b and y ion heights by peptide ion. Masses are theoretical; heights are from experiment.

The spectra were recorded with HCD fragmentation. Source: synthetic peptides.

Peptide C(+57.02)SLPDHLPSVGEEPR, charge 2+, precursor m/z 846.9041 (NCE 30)
175.119 2 y1
248.070 9 b2
272.172 24 y2
361.154 8 b3
401.214 5 y3
560.791 8 y10²⁺
587.278 8 y5
666.831 34 y12²⁺
686.347 1 y6
710.293 14 b6
723.373 9 y13²⁺
766.889 3 y14²⁺
773.379 3 y7
823.377 26 b7
870.432 100 y8
983.516 18 y9
1106.530 2 b10
1120.575 9 y10
1235.601 4 y11
1292.594 2 b12
1332.654 23 y12
1421.637 6 b13

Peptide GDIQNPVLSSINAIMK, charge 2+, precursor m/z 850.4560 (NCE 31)
147.113 5 y1
173.056 1 b2
278.153 12 y2
286.140 15 b3
391.237 6 y3
414.198 8 b4
462.274 5 y4
528.241 13 b5
576.317 14 y5
586.839 8 y11²⁺
625.294 2 b6
643.860 1 y12²⁺
689.401 5 y6
724.362 3 b7
764.432 3 y14²⁺
776.433 16 y7
821.945 1 y15²⁺
837.446 2 b8
863.466 46 y8
924.479 1 b9
976.550 37 y9
1075.618 10 y10
1172.671 100 y11
1286.714 21 y12
1414.772 1 y13

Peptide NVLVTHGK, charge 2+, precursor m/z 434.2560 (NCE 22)
204.134 1 y2
214.119 37 b2
327.203 10 b3
327.700 4 y6²⁺
341.193 2 y3
377.235 5 y7²⁺
442.241 10 y4
541.309 23 y5
654.393 100 y6
664.378 1 b6
753.462 1 y7